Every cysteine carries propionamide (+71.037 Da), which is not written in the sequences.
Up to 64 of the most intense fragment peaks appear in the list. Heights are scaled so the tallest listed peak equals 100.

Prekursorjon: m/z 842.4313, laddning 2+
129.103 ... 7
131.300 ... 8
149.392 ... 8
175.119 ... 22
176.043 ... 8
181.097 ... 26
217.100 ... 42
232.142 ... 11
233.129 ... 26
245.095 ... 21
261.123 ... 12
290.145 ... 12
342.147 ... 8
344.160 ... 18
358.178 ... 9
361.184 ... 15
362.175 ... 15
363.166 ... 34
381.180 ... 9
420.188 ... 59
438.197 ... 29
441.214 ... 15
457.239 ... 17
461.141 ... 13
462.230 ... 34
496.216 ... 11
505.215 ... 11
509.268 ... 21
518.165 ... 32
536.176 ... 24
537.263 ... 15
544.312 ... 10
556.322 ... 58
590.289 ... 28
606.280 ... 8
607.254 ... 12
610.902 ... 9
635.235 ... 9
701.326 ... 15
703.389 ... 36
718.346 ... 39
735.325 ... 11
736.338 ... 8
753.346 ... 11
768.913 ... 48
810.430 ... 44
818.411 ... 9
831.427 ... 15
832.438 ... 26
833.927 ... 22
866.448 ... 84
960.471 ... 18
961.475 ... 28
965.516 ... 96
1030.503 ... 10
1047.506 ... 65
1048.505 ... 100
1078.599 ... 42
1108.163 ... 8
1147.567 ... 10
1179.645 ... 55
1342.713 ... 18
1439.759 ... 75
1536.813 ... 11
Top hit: M[Oxidation]PPYTIVYFPVQGR, 99%
Modifications: oxidation on M1
Formula: C80H118N18O20S
Monoisotopic mass: 1682.8490 Da
Error: -0.6 ppm
Matched intensity: 50%
Bonds covered: 11 of 13
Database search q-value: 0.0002
Measured neutral mass: 1682.848 Da
Marked peaks:
129.103 ... 7 "n/a"
131.300 ... 8 "n/a"
149.392 ... 8 "n/a"
175.119 ... 22 "y(1)+"
176.043 ... 8 "n/a"
181.097 ... 26 "b(2)-CH4SO+"
217.100 ... 42 "a(2)+"
232.142 ... 11 "y(2)+"
233.129 ... 26 "int(PY-CO)"
245.095 ... 21 "b(2)+"
261.123 ... 12 "int(PY)"
290.145 ... 12 "n/a"
342.147 ... 8 "b(3)+"
344.160 ... 18 "n/a"
358.178 ... 9 "int(PPY)"
361.184 ... 15 "n/a"
362.175 ... 15 "n/a"
363.166 ... 34 "n/a"
381.180 ... 9 "n/a"
420.188 ... 59 "n/a"
438.197 ... 29 "n/a"
441.214 ... 15 "b(4)-CH4SO+"
457.239 ... 17 "n/a"
461.141 ... 13 "n/a"
462.230 ... 34 "n/a"
496.216 ... 11 "n/a"
505.215 ... 11 "b(4)+"
509.268 ... 21 "n/a"
518.165 ... 32 "n/a"
536.176 ... 24 "n/a"
537.263 ... 15 "n/a"
544.312 ... 10 "n/a"
556.322 ... 58 "y(5)+"
590.289 ... 28 "n/a"
606.280 ... 8 "n/a"
607.254 ... 12 "n/a"
610.902 ... 9 "n/a"
635.235 ... 9 "n/a"
701.326 ... 15 "b(6)-H2O+"
703.389 ... 36 "y(6)+"
718.346 ... 39 "n/a"
735.325 ... 11 "n/a"
736.338 ... 8 "n/a"
753.346 ... 11 "n/a"
768.913 ... 48 "y(13)++"
810.430 ... 44 "parent-CH4SO++"
818.411 ... 9 "b(7)+"
831.427 ... 15 "n/a"
832.438 ... 26 "n/a"
833.927 ... 22 "parent-NH3++"
866.448 ... 84 "y(7)+"
960.471 ... 18 "n/a"
961.475 ... 28 "n/a"
965.516 ... 96 "y(8)+"
1030.503 ... 10 "n/a"
1047.506 ... 65 "n/a"
1048.505 ... 100 "n/a"
1078.599 ... 42 "y(9)+"
1108.163 ... 8 "n/a"
1147.567 ... 10 "n/a"
1179.645 ... 55 "y(10)+"
1342.713 ... 18 "y(11)+"
1439.759 ... 75 "y(12)+"
1536.813 ... 11 "y(13)+"

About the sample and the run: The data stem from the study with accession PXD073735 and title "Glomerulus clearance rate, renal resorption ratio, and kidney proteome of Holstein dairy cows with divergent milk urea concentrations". Organism: Bos taurus. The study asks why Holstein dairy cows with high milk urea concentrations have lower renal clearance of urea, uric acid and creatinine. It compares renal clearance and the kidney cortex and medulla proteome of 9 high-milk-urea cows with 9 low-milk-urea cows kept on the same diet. Recorded for this sample: strain: German Holstein; material: kidney cortex and medulla; medium: total mixed ration, 15% crude protein. Peptides were produced with trypsin as the protease. Instrument of acquisition: Q Exactive HF.